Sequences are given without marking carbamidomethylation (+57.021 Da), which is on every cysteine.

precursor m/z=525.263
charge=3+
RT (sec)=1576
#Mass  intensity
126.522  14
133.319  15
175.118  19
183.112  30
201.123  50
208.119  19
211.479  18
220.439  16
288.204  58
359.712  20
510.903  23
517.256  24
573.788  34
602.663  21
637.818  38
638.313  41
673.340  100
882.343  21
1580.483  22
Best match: EVAQLRAENCDLR
Estimated confidence: 0.99
Precursor neutral mass: 1572.767 Da; Residues the ladder does not order: E1-V2, R6-D11
Peak labels: y1 at 175.118 | y2 at 288.204 | y8²⁺ at 517.256 | y9²⁺ at 573.788 | y10²⁺ at 637.818 | y11²⁺ at 673.340 | a2 at 201.123

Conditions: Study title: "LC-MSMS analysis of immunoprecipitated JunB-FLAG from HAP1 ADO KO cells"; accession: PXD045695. Sample source (organism): Homo sapiens. Sample details: strain: HAP1; material: cells; genotype: ADO knockout, transfected with JUNB-FLAG plasmid; health: chronic myelogenous leukemia derived cell line; treatment: non-targeting control siRNA; dose: 25 nM siRNA; medium: IMDM; extract: JUNB-FLAG immunoprecipitation (Flag-Trap), Arg-C digest. Fragmentation: HCD; instrument: Orbitrap Eclipse.